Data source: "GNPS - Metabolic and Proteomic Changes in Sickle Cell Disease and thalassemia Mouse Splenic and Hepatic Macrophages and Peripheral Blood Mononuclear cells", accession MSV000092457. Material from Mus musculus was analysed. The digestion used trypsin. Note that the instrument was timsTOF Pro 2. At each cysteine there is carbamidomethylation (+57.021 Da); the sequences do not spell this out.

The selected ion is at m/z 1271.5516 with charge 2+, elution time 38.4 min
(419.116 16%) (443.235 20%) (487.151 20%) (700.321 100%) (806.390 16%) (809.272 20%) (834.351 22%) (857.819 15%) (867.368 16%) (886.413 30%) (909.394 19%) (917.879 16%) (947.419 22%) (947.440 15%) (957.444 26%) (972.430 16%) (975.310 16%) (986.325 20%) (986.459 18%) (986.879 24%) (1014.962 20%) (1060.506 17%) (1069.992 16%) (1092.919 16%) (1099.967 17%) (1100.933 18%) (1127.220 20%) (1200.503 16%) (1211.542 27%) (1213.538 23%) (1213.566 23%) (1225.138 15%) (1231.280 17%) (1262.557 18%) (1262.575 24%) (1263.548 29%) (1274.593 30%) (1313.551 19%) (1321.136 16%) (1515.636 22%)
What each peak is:
443.235: y5
700.321: y7
1213.566: y12
834.351: b7
1515.636: b12
1262.557: p-H2O^2
Best match: W[+15.9949]VDGSSWNFAYWAAGQPCPGGGR (long shot, 15%); or WVDGSSW[+15.9949]NFAYWAAGQPCPGGGR (long shot, 15%)
The site of the modification is ambiguous.
Neutral mass: 2541.089 Da